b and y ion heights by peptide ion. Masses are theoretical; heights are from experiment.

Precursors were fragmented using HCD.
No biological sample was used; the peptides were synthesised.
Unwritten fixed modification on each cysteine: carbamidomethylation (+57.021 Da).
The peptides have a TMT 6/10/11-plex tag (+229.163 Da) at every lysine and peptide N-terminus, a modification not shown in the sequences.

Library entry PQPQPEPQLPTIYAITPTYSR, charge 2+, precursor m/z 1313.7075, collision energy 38
175.119 (9) = y1
262.151 (4) = y2
327.223 (3) = b1
425.214 (3) = y3
455.282 (100) = b2
526.262 (2) = y4
552.334 (7) = b3
623.315 (22) = y5
680.393 (52) = b4
724.362 (13) = y6
777.446 (2) = b5
837.446 (5) = y7
906.488 (31) = b6
908.484 (7) = y8
925.488 (1) = y16^2+
1071.547 (8) = y9
1086.570 (1) = y19^2+
1131.600 (8) = b8
1184.631 (3) = y10
1244.684 (10) = b9
1285.679 (2) = y11
1382.731 (17) = y12
1442.784 (2) = b11
1495.816 (4) = y13
1720.927 (10) = y15
1947.022 (4) = y17

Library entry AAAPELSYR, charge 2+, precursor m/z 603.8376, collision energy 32
175.119 (61) = y1
301.207 (41) = b1
338.182 (8) = y2
372.244 (39) = b2
425.214 (6) = y3
443.282 (83) = b3
538.298 (75) = y4
540.334 (3) = b4
667.341 (1) = y5
669.377 (100) = b5
764.394 (49) = y6
782.461 (37) = b6
835.431 (29) = y7
869.493 (44) = b7
906.468 (52) = y8
1032.556 (17) = b8

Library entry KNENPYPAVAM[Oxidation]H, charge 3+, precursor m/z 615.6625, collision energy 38
156.077 (94) = y1
294.218 (2) = b1^2+
303.112 (10) = y2
351.239 (3) = b2^2+
374.149 (7) = y3
415.760 (17) = b3^2+
472.782 (83) = b4^2+
473.218 (2) = y4
521.308 (39) = b5^2+
544.255 (1) = y5
587.428 (3) = b1
602.840 (100) = b6^2+
641.308 (5) = y6
651.366 (8) = b7^2+
686.885 (64) = b8^2+
701.471 (1) = b2
736.419 (18) = b9^2+
771.938 (10) = b10^2+
830.514 (3) = b3
944.557 (10) = b4
1041.609 (1) = b5
1204.673 (7) = b6

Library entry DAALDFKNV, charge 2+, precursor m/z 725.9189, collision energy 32
345.197 (41) = b1
416.234 (23) = b2
487.271 (29) = b3
589.387 (13) = y3
600.355 (23) = b4
610.358 (40) = b7^2+
667.379 (49) = b8^2+
715.382 (100) = b5
736.456 (88) = y4
851.482 (20) = y5
862.451 (10) = b6
964.567 (15) = y6
1035.604 (13) = y7
1106.641 (18) = y8